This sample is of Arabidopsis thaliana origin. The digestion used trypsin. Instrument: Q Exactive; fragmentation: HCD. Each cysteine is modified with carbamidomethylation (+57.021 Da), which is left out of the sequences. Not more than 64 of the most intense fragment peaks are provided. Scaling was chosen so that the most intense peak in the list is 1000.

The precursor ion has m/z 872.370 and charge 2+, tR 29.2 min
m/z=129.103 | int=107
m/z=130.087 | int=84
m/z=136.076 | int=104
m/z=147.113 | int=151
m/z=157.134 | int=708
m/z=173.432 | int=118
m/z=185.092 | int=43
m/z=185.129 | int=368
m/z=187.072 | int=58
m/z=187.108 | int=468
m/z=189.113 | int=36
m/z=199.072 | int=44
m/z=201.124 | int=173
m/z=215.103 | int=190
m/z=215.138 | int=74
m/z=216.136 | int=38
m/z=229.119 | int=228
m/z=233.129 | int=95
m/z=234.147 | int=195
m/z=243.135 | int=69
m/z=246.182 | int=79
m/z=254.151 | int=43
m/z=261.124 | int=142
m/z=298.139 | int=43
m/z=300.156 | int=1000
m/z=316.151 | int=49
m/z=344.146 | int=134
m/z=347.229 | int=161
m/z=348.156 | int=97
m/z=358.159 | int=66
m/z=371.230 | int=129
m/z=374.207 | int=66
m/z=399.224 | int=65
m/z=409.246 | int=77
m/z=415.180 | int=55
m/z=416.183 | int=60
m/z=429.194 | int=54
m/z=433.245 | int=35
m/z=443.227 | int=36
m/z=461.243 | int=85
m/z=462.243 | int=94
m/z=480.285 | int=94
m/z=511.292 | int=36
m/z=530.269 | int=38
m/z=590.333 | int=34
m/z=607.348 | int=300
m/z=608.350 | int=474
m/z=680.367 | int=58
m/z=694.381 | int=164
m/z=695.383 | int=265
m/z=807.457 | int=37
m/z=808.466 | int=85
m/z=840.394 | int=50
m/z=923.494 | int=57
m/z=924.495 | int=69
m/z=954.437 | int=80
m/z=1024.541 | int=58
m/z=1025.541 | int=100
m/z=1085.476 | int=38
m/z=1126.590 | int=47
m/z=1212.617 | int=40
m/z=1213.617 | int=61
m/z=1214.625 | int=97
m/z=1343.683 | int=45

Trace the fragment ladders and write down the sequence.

The uncharged mass of the precursor at m/z 872.370 (2+) is 1742.725 Da.

y series, C-terminal end first, starting from the mass of water plus a proton (19.018):
y1 147.113: +128.095 = K
y2 246.182: +99.069 = V
y3 409.246: +163.064 = Y
y4 480.285: +71.039 = A
y6 680.367: +200.082 = perhaps A + E (order unknown)
y7 840.394: +160.027 = C(+57.02)
y8 954.437: +114.043 = N
y9 1085.476: +131.039 = M
Delta (MH+ - last y): 658.26 = a gap, left open

b series from the N-terminal end, starting value H+ (1.007):
b ion 187.072: +186.065 = perhaps W, or A + D, or E + G (order unknown)
b ion 300.156: +113.084 = L/I
b ion 429.194: +129.038 = E

Joining the ladders at b 429.194 and y 1085.476: 230.07 = maybe D + D

Partial sequence: [gap 186.065]LE[gap 230.07]MNC[gap 200.082]AYVK. L = Leu or Ile.

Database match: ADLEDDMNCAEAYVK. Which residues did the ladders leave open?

AD accounts for the 186.065 gap (calc. 186.064).
DD accounts for the 230.07 gap (calc. 230.054).
AE accounts for the 200.082 gap (calc. 200.080).
Calculated mass 1742.713 Da; observed 1742.725 Da.

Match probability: 99%
What each peak is: 129.10 = y1-H2O; 130.09 = y1-NH3; 136.08 = immonium Y; 147.11 = y1; 187.07 = b2; 246.18 = y2; 300.16 = b3; 358.16 = DLE internal; 409.25 = y3; 429.19 = b4; 480.29 = y4; 680.37 = y6; 840.39 = y7; 954.44 = y8; 1085.48 = y9